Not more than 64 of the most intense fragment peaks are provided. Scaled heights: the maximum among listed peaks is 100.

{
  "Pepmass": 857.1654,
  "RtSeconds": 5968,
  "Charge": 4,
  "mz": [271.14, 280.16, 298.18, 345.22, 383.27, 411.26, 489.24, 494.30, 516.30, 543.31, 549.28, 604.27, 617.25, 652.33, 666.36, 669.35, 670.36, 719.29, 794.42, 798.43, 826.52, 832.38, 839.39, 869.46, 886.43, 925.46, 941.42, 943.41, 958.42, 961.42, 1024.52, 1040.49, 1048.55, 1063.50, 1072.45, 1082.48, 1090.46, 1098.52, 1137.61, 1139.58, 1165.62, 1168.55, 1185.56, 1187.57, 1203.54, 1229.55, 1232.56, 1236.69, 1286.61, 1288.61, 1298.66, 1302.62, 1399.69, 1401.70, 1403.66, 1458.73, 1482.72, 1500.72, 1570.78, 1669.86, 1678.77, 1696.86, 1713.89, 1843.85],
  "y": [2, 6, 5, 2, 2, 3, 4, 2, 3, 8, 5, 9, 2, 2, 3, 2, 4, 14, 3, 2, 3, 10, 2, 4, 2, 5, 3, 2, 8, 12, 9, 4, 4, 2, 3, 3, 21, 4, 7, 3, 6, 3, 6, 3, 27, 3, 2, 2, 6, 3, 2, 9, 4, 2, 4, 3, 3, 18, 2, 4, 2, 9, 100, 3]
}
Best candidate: GNVAGDSKNDPPKEAESFM[Oxidation]AQVIVMNHPGEIK - probable, 90%
Modified residues: oxidation on M19
Molecular formula: C146H233N41O50S2
Error: -1.9 ppm
Share of listed intensity explained: 12%
Backbone bonds with an ion: 9 of 31
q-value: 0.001
Measured neutral mass: 3424.632 Da
Peak labels: y5+ 543.31, y7+ 794.42, y8+ 925.46, y9+ 1024.52, y10+ 1137.61, y11+ 1236.69, b3+ 271.14, b10+ 958.42, b18+ 1843.85, b17-H2O+ 1678.77
Likely also present: ITPTVIEEIDDENAR, charge 2, m/z 857.93; its peaks: y4+ 489.24, y5+ 604.27, y6+ 719.29, y7+ 832.38, y8+ 961.42, y9+ 1090.46, y10+ 1203.54, y11+ 1302.62, y12+ 1403.66, y13+ 1500.72

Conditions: This sample is of Schistosoma mansoni origin. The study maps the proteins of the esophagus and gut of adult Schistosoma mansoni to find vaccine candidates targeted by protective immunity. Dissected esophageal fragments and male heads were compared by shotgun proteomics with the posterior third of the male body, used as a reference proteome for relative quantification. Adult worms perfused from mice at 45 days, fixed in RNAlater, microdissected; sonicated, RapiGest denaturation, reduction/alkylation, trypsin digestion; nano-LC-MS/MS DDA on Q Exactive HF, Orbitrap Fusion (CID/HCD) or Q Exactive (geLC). Proteolytic enzyme: trypsin.